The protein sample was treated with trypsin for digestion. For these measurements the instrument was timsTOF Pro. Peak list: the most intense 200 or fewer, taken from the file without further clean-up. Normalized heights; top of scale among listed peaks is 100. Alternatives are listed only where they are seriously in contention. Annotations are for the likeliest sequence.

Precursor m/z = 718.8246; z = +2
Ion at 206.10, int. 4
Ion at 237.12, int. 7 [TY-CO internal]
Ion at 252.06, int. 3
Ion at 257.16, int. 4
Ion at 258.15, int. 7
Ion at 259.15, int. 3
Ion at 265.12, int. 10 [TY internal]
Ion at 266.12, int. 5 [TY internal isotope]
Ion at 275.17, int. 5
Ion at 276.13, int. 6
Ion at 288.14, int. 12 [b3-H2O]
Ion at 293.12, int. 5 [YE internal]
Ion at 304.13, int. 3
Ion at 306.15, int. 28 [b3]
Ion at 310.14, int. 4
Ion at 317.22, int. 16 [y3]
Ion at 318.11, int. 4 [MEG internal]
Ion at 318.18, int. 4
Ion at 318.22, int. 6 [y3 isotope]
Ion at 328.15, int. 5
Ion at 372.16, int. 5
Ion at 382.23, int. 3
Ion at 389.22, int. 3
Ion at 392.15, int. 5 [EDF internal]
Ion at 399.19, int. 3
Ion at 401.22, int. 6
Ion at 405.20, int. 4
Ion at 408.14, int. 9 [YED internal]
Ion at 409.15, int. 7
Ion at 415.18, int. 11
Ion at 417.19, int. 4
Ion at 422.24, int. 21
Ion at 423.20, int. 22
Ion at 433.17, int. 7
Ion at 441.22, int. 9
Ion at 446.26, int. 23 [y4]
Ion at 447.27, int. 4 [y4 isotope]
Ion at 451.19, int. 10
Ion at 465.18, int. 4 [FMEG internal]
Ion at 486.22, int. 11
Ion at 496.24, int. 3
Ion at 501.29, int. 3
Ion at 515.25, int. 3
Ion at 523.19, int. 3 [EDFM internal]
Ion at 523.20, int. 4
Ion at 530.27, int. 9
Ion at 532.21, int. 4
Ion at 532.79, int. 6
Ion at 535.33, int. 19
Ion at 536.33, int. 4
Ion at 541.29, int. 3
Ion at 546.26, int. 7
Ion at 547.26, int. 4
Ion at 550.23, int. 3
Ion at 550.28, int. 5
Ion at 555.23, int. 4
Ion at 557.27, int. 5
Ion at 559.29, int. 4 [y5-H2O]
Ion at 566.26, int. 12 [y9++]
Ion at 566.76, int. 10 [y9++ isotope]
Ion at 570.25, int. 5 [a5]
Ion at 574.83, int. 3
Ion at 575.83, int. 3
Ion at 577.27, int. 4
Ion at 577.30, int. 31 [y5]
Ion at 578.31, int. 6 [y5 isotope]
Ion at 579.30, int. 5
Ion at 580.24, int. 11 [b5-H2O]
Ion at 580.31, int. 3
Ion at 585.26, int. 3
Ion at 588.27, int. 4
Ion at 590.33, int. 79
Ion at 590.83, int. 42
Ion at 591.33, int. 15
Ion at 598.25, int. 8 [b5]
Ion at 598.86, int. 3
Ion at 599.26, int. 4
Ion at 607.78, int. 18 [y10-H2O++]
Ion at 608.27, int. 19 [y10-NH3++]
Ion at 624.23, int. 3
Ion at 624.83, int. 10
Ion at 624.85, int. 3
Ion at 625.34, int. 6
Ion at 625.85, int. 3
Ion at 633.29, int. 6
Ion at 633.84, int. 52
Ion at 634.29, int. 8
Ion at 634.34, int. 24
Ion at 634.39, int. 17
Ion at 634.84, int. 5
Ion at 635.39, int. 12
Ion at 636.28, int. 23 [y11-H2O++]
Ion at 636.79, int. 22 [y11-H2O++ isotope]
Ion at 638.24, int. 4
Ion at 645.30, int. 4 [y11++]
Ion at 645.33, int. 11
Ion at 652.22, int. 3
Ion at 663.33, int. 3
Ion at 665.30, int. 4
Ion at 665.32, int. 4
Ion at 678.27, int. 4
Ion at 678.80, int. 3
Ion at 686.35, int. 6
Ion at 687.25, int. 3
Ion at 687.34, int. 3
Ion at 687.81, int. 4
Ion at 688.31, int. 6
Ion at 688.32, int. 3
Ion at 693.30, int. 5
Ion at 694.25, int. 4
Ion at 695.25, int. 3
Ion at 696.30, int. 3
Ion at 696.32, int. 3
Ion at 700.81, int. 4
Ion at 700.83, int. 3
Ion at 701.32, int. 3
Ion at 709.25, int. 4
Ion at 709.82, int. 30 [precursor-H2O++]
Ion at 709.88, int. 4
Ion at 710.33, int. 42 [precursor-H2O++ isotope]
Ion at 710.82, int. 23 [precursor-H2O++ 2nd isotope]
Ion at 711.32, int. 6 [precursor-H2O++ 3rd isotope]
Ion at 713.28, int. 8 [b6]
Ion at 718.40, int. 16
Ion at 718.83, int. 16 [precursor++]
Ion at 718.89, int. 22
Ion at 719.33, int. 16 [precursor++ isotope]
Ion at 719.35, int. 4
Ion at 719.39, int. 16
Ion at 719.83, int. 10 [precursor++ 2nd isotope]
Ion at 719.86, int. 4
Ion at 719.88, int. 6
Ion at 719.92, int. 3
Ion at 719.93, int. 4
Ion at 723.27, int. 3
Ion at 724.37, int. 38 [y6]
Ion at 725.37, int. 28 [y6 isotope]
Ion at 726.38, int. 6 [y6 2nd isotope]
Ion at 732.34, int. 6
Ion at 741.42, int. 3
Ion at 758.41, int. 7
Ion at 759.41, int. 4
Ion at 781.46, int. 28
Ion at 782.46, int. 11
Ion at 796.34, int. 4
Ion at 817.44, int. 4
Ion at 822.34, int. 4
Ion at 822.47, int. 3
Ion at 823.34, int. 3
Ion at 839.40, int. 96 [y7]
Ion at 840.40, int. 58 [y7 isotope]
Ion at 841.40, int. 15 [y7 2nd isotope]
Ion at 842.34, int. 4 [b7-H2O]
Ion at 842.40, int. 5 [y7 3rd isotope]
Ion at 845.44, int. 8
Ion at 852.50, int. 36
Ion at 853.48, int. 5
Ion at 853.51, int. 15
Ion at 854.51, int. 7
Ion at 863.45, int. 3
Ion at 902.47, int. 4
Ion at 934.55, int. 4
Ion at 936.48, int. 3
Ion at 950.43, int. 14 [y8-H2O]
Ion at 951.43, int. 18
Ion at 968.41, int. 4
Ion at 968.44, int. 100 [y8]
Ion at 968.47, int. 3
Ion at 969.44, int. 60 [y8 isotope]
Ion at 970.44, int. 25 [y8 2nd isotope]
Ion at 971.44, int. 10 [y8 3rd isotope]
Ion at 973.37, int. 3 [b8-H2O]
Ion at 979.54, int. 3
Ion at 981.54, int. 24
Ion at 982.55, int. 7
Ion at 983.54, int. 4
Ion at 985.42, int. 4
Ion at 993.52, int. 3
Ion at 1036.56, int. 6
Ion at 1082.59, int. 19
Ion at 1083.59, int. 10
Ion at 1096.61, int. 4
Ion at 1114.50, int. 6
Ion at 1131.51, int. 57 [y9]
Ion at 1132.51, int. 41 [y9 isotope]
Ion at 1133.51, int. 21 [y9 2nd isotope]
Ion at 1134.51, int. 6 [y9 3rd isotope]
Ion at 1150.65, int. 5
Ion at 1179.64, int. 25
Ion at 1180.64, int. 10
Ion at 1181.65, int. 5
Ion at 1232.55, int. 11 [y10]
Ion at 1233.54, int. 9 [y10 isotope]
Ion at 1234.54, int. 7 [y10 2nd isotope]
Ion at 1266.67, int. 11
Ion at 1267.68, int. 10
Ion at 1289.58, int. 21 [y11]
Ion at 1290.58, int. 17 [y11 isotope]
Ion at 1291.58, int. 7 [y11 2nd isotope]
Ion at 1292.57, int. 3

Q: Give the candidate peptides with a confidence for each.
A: FGTYEDFMEGLK
Posterior probability: 99%

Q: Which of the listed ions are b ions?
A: b3, b5 and b6.

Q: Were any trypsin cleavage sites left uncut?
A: Missed cleavages: none.

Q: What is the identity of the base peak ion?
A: The peak at m/z 968.44 is assigned to y8, which represents the last 8 residues (EDFMEGLK), charge 1+.

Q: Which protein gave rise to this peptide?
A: Myosin alkali light chain (B3G3Z5), residues 82 to 93 (not unique: other genes encoding it, 10).